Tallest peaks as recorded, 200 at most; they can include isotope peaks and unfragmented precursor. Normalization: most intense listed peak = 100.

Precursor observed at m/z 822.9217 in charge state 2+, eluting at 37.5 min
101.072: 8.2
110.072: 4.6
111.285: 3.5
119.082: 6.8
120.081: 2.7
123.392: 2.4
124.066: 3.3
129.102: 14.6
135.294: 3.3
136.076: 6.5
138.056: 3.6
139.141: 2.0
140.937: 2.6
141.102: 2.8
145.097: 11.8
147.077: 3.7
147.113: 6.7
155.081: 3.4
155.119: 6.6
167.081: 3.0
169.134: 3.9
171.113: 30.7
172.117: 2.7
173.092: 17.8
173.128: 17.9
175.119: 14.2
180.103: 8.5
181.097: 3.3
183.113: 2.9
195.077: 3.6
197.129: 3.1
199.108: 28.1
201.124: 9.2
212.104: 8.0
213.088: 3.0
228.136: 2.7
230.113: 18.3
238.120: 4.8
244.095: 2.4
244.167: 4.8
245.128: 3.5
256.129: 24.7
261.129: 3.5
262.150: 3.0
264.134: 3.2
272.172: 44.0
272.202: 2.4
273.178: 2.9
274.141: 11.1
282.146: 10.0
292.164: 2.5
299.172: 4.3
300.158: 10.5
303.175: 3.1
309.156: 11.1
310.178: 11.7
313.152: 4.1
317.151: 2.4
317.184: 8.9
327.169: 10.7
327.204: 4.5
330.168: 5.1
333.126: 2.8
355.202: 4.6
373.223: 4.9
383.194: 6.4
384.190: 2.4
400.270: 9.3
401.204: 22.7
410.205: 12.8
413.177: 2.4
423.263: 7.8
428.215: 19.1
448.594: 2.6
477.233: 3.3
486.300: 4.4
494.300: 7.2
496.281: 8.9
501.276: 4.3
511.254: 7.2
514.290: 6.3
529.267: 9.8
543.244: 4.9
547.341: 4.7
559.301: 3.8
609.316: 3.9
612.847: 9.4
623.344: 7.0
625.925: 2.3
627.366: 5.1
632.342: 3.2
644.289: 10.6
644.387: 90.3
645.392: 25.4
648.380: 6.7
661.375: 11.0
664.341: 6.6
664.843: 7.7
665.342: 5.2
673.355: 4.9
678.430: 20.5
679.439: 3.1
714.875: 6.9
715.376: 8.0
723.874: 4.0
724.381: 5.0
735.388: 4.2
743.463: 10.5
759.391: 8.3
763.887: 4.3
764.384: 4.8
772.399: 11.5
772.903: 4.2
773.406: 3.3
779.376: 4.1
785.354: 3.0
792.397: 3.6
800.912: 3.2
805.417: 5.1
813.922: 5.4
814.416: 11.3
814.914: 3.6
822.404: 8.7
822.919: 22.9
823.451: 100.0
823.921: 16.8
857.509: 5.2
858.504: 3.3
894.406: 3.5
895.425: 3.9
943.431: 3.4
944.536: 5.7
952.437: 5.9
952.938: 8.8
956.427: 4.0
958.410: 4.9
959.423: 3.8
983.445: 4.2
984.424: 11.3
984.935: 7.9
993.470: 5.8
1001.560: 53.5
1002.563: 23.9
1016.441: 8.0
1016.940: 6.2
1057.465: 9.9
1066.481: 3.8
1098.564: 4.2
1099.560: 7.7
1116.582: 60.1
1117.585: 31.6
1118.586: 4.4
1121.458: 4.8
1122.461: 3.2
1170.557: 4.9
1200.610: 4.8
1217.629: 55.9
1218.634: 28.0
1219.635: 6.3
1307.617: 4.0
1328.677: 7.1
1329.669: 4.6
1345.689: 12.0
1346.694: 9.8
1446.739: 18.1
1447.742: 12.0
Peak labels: 175.119 y1 +R | 272.172 y2 +P | 400.270 y3 +K | 547.341 y4 +F | 644.387 y5 +P | 743.463 y6 +V | 857.509 y7 +N | 944.536 y8 +S | 1001.560 y9 +G | 501.276 y9 2+ | 1116.582 y10 +N[+0.9840] | 1217.629 y11 +T | 609.316 y11 2+ | 1345.689 y12 +Q | 673.355 y12 2+ | 1446.739 y13 +T | 723.874 y13 2+ | 772.399 y14 2+ +P | 199.108 b2 +TP | 300.158 b3 +T | 428.215 b4 +Q | 529.267 b5 +T | 644.289 b6 +N[+0.9840] | 627.366 y5-NH3 | 1098.564 y10-H2O | 1099.560 y10-NH3 | 1200.610 y11-NH3 | 1328.677 y12-NH3 | 664.341 y12-H2O 2+ | 664.843 y12-NH3 2+ | 714.875 y13-H2O 2+ | 763.887 y14-NH3 2+ | 181.097 b2-H2O | 282.146 b3-H2O | 410.205 b4-H2O | 511.254 b5-H2O | 983.445 b10-H2O | 984.424 b10-NH3 | 171.113 a2 | 813.922 precursor-H2O 2+ | 814.416 precursor-NH3 2+ | 822.919 precursor 2+ | 169.134 int VP-CO | 197.129 int VP | 212.104 int TQ-H2O | 230.113 int TQ | 245.128 int PF | 309.156 int PTQ-H2O | 327.169 int PTQ | 373.223 int PFK | 543.244 int PTQTN[+0.9840] | 101.072 imm(Q) | 120.081 imm(F) | 172.117 a2 iso1 | 273.178 y2 iso1 | 645.392 y5 iso1 | 665.342 y12-NH3 2+ iso1 | 715.376 y13-H2O 2+ iso1 | 724.381 y13 2+ iso1 | 764.384 y14-NH3 2+ iso1 | 772.903 y14 2+ iso1 | 773.406 y14 2+ iso2 | 814.914 precursor-NH3 2+ iso1 | 1002.563 y9 iso1 | 1117.585 y10 iso1 | 1118.586 y10 iso2 | 1218.634 y11 iso1 | 1219.635 y11 iso2 | 1346.694 y12 iso1 | 1447.742 y13 iso1
Proposed peptide: TPTQTN[+0.9840]GSNVPFKPR
Confidence: confident
Mods: deamidation on N6
Formula: C71H113N21O24
Share of listed intensity explained: 58%
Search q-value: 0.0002
From protein: General transcription factor II-I (GTF2I, P78347)
Organism: Homo sapiens
Measured neutral mass: 1643.829 Da

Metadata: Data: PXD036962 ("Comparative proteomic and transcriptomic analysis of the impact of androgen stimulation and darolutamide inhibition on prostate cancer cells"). Sample source (organism): Homo sapiens. Recorded for this sample: strain: VCaP; material: prostate cancer cell line. The sample was digested using trypsin. Fragment spectra were generated by HCD and measured on Q Exactive Plus.